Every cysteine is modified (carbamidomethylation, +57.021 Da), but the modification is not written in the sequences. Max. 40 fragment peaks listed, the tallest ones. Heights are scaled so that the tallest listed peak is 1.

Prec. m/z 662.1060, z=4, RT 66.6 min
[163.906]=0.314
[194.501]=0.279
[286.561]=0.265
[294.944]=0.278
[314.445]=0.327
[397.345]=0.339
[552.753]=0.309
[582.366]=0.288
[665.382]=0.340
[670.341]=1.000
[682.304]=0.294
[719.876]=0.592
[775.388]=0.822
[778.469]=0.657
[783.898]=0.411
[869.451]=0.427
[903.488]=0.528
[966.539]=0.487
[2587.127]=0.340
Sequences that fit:
1. MHILLGLMGLQVGELHGNLSQTQR	90%
Formula: C114H193N35O33S2; Calculated mass: 2644.3941 Da; Precursor mass error: +0.3 ppm; Intensity explained: 52%; From protein: Probable ATP-dependent RNA helicase DDX27 (DDX27, Q96GQ7); Protein positions: 448-471; Neutral mass: 2644.395 Da
Peak identities:
[163.906]=0.314 = ?
[194.501]=0.279 = ?
[286.561]=0.265 = ?
[294.944]=0.278 = ?
[314.445]=0.327 = ?
[397.345]=0.339 = ?
[552.753]=0.309 = ?
[582.366]=0.288 = ?
[665.382]=0.340 = b6
[670.341]=1.000 = y12++
[682.304]=0.294 = ?
[719.876]=0.592 = y13++
[775.388]=0.822 = y14-NH3++
[778.469]=0.657 = b7
[783.898]=0.411 = y14++
[869.451]=0.427 = ?
[903.488]=0.528 = ?
[966.539]=0.487 = b9
[2587.127]=0.340 = ?

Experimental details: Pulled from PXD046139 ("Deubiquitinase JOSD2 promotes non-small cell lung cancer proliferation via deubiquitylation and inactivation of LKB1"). In terms of species, the sample is from Homo sapiens. The sample: material: cell lysate affinity pull-down. Cleaved with trypsin. Mass spectrometer Q Exactive Plus, fragmentation HCD.